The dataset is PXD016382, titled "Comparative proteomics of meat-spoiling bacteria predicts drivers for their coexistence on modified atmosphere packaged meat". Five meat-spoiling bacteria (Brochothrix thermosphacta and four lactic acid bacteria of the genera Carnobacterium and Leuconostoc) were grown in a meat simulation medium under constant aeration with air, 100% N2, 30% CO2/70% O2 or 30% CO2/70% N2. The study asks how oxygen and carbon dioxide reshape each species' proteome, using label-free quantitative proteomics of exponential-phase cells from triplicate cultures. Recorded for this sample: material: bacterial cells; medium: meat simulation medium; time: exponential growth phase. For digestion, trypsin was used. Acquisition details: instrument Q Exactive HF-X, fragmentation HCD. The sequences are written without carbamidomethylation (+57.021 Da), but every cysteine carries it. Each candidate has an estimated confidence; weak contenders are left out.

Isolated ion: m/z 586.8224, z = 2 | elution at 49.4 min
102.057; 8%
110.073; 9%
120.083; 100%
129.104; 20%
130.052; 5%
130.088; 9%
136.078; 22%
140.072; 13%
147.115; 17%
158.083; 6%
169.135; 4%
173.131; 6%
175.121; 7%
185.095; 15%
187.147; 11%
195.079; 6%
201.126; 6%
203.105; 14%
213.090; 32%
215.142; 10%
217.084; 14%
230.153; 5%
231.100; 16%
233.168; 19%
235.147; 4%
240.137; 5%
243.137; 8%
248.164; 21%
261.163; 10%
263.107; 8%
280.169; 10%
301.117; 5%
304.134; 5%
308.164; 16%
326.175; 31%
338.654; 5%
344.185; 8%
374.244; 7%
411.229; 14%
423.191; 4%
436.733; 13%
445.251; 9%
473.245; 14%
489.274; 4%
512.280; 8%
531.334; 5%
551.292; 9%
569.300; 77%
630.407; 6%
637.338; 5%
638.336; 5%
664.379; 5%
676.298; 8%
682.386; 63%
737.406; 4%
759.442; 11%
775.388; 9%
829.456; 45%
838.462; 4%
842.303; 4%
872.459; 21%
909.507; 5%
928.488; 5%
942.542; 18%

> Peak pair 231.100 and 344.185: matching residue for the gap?
The distance between the peaks is 113.085, which fits the residue mass of leucine or isoleucine (L/I), 113.084.

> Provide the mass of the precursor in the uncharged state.
1171.630 Da, calculated as (m/z − 1.00728) × 2.

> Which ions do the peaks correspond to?
147.115 (y1), 248.164 (y2), 411.229 (y3), 512.280 (y4), 569.300 (y5), 682.386 (y6), 829.456 (y7), 942.542 (y8), 231.100 (b2), 344.185 (b3), 129.104 (y1-H2O), 130.088 (y1-NH3), 230.153 (y2-H2O), 551.292 (y5-H2O), 664.379 (y6-H2O), 213.090 (b2-H2O), 326.175 (b3-H2O), 473.245 (b4-H2O), 102.057 (a1), 203.105 (a2), 187.147 (internal TL-CO), 215.142 (internal TL), 233.168 (internal LF-CO), 261.163 (internal LF), 423.191 (internal GTYT), 120.083 (imm F), 136.078 (imm Y)

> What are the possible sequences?
ETLFLGTYTK
Conf.: 99%
Other possibilities: n/a

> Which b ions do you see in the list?
b2 and b3.

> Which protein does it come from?
Lactonase family protein (RAK27_01420, A0AAW9JP01, Carnobacterium maltaromaticum), residues 3 to 12.

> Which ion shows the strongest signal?
mz=120.083; ion=imm F; description=the immonium ion of phenylalanine

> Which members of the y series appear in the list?
y1, y2, y3, y4, y5, y6, y7 and y8.